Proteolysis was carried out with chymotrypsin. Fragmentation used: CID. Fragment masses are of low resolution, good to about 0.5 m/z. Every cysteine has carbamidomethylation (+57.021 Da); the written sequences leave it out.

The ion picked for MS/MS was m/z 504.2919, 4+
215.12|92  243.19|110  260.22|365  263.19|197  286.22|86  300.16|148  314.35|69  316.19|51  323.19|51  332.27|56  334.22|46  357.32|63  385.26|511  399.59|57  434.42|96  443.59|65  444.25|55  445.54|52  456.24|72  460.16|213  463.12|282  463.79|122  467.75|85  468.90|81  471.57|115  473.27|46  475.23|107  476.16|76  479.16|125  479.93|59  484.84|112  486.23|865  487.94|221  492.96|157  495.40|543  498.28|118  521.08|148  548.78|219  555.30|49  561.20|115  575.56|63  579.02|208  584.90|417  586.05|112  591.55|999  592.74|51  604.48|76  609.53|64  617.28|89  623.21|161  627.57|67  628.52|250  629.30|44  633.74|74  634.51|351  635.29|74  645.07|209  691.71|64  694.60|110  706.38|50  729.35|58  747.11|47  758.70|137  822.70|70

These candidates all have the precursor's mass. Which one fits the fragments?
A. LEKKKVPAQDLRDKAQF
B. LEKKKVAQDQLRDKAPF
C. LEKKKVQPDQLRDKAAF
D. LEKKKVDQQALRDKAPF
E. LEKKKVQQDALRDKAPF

B, namely LEKKKVAQDQLRDKAPF. Totals of matched b and y ions: 14 for A, 21 for B, 14 for C, 18 for D and 17 for E.

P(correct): 0.99
Peak labels:
y15+++ 591.55
b10++ or b15+++ 584.90
y16+++ 634.51
y8++ 487.94
y14+++ 548.78
y11++ 645.07
y2 263.19
b9++ 521.08
y13++ 758.70
b14+++ 561.20
y12++ 694.60
b2 243.19
a2 215.12
b16+++ 617.28
y14++ 822.70
b5 627.57
y4-H2O 444.25
y3-H2O 316.19
y3 334.22